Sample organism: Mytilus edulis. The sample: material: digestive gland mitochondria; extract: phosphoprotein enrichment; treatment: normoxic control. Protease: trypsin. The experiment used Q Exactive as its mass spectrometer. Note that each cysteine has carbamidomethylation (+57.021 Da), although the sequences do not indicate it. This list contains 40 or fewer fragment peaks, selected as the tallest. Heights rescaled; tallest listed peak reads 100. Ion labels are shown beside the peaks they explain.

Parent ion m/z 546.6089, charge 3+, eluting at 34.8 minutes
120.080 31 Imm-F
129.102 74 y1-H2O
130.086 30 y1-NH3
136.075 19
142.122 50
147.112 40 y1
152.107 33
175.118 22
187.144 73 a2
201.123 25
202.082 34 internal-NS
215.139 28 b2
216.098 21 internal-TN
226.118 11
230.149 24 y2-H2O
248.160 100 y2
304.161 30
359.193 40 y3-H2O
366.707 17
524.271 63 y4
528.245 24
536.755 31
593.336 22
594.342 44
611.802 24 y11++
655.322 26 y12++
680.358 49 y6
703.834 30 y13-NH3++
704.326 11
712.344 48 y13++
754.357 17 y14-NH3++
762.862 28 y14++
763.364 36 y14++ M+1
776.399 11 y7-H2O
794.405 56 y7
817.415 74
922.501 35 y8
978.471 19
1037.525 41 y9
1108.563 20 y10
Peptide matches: {"LTNSNADKNGVFETK": "secure"}
Mods: none; Elemental formula: C69H112N20O26; Calculated monoisotopic mass: 1636.8057 Da; Mass error: -0.5 ppm; Explained intensity: 69%; Species: Mytilus edulis; Order not fixed by the main ion series: G10-V11, F12-E13